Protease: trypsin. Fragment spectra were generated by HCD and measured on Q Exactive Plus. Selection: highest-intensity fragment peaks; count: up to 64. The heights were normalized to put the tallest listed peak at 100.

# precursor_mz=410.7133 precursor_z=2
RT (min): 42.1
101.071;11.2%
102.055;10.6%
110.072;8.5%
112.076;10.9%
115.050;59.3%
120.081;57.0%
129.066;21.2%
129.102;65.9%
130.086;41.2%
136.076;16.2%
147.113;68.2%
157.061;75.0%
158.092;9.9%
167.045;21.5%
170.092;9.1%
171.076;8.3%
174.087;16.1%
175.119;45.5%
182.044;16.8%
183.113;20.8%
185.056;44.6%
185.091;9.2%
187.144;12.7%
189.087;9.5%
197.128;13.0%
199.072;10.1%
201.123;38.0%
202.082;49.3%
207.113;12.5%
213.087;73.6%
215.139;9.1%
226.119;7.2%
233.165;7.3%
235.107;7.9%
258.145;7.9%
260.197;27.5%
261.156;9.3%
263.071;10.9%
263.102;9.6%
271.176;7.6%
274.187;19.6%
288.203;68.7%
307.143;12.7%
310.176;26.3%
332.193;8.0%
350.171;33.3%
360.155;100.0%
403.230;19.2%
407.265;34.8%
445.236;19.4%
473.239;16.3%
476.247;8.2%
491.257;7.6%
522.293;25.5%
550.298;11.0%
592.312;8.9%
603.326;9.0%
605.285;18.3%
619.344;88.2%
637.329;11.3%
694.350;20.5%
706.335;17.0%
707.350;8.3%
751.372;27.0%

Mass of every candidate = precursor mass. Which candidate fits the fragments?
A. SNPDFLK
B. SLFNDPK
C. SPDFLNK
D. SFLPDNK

The answer is A, SNPDFLK.

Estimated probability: 98%
Fragment annotation: 147.113 (y1+ +K), 260.197 (y2+ +L), 407.265 (y3+ +F), 522.293 (y4+ +D), 619.344 (y5+ +P), 310.176 (y5++), 202.082 (b2+ +SN), 129.102 (y1-H2O+), 130.086 (y1-NH3+), 185.056 (b2-NH3+), 174.087 (a2+), 360.155 (int(PDF)), 473.239 (int(PDFL)), 120.081 (immonium F)